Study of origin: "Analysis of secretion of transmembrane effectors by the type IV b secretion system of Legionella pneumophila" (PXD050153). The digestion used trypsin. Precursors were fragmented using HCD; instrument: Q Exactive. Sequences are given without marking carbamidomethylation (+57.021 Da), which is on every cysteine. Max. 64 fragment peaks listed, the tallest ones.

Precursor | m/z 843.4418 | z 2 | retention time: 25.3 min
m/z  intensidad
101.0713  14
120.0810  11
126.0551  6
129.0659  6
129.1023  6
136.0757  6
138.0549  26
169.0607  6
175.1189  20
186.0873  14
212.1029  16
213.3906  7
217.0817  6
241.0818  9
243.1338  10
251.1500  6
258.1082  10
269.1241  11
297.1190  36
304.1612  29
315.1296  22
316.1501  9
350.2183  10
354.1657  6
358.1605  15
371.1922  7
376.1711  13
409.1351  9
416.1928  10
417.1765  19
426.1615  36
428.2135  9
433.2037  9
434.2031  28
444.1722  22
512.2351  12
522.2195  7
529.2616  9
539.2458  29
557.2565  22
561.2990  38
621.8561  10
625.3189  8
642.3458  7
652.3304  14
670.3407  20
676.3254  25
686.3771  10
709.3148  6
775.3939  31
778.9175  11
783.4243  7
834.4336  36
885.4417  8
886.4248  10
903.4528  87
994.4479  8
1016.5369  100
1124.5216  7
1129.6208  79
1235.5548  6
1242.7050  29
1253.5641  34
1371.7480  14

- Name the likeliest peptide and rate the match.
  EGQELLIQVDKEER (0.99)

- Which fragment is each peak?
  imm Q at 101.0713, b2-18 at 169.0607, y1 at 175.1189, int(GQ) at 186.0873, int(EL) at 243.1338, int(QE) at 258.1082, b3-18 at 297.1190, y2 at 304.1612, b3 at 315.1296, int(QEL) at 371.1922, b4-18 at 426.1615, int(GQEL) at 428.2135, y3 at 433.2037, b4 at 444.1722, a5 at 529.2616, b5-18 at 539.2458, b5 at 557.2565, y4 at 561.2990, y10^2 at 621.8561, a6 at 642.3458, b6-18 at 652.3304, b6 at 670.3407, y5 at 676.3254, y11^2 at 686.3771, y6 at 775.3939, y13^2 at 778.9175, b7 at 783.4243, prec-18^2 at 834.4336, y7-18 at 885.4417, y7-17 at 886.4248, y7 at 903.4528, y8 at 1016.5369, y9 at 1129.6208, y10 at 1242.7050, y11 at 1371.7480

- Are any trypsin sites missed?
  It contains 1, located after K11.

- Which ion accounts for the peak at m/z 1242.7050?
  That peak, m/z 1242.7050, is y10: the last 10 residues (LLIQVDKEER), charge 1+.

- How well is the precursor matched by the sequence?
  m/z calculated: 843.4389. Resulting error: +3.5 ppm.

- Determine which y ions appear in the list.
  y1, y2, y3, y4, y5, y6, y7, y8, y9, y10, y11 and y13.